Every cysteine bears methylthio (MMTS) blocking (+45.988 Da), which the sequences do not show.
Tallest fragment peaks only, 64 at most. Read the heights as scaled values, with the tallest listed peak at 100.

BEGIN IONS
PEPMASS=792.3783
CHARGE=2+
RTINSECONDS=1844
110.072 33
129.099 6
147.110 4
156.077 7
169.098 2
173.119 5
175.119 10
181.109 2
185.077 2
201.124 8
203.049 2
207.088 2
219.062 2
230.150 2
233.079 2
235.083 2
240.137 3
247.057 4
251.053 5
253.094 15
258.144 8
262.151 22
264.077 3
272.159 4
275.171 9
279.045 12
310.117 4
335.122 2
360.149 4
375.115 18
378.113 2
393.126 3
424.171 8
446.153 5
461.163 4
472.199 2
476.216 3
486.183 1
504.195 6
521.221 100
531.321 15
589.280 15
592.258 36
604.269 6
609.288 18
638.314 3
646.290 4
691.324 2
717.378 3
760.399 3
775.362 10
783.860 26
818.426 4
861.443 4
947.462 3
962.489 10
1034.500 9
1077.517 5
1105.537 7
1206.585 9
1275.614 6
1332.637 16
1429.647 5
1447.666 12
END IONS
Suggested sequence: HNGPTDTTNDGTVVR
Match confidence: 0.90
Molecular formula: C63H102N22O26
Mass error: +5.4 ppm
Share of listed intensity explained: 26%
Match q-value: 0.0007
Peak identities:
mz,ion
110.072,H immonium
175.119,y1
235.083,b2-NH3
240.137,internal-GTV-H2O
258.144,internal-GTV
531.321,y5
638.314,y12^2+
760.399,y7
783.860,precursor-NH3^2+
861.443,y8
962.489,y9
1077.517,y10
1275.614,y12
1332.637,y13
1429.647,y14-NH3

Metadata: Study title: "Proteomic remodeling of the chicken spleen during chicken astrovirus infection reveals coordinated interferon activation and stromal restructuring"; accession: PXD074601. The sample under study is from Gallus gallus. The sample: strain: specific-pathogen-free White Leghorn; material: spleen; time: 4 days post-infection. Enzymatic digestion was performed using trypsin. Recorded on Q Exactive.